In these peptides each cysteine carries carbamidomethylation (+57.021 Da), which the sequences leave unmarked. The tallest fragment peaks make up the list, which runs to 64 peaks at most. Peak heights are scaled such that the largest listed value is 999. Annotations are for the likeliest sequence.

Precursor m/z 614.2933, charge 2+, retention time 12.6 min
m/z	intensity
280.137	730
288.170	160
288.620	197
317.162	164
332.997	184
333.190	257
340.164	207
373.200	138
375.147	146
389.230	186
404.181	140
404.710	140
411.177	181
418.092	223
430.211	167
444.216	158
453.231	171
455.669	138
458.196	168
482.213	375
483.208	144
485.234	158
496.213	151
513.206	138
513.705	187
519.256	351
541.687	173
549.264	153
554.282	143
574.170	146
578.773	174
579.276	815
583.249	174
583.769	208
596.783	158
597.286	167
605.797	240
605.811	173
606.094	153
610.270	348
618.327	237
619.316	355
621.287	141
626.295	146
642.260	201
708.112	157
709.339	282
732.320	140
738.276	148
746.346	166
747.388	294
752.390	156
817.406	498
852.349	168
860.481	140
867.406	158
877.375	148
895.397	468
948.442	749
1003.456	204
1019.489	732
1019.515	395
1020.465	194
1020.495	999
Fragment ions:
b3	280.137
y2	333.190
b4	411.177
int(MAQV)	430.211
b5	482.213
y4	519.256
y10²⁺	578.773
b6	610.270
y5	618.327
b7	709.339
y7	817.406
a9	867.406
b9-H2O	877.375
b9	895.397
y8	948.442
y9	1019.489
Rank 1: AHAMAQVDAWK 0.99
Mods: none; Calculated mass: 1226.5866 Da; Precursor error: -11.9 ppm

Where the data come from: Recorded for this sample: organism: Macaca fascicularis; material: sperm. The digest was prepared with trypsin. Analysis was carried out on timsTOF Pro.